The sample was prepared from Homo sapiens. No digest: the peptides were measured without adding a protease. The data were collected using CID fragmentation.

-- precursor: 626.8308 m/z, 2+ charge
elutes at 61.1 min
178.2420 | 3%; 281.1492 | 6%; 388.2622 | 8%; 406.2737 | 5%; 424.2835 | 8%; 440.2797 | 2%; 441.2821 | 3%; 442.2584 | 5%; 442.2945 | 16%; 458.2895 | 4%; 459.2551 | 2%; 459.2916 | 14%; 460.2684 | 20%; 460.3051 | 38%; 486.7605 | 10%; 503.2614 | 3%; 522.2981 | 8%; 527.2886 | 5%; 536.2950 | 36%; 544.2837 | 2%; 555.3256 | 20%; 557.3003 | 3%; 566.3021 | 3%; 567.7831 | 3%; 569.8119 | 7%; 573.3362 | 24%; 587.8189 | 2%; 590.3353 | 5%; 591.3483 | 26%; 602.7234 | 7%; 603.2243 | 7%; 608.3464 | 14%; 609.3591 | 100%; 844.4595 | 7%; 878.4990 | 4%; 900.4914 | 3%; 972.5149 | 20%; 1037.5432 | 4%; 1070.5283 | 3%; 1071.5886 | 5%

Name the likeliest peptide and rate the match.
NPYKIDIGAVY
Assignment confidence: 99%
Other candidates: nothing close

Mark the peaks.
- y2, 281.1492
- b9^2+, 486.7605
- b4, 503.2614
- y5, 522.2981
- b10-H2O^2+, 527.2886
- b10^2+, 536.2950
- y10^2+, 569.8119
- b7, 844.4595
- y8, 878.4990
- b9, 972.5149
- b10, 1071.5886

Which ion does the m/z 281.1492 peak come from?
m/z 281.1492: y2, the last 2 residues (VY), charge 1+.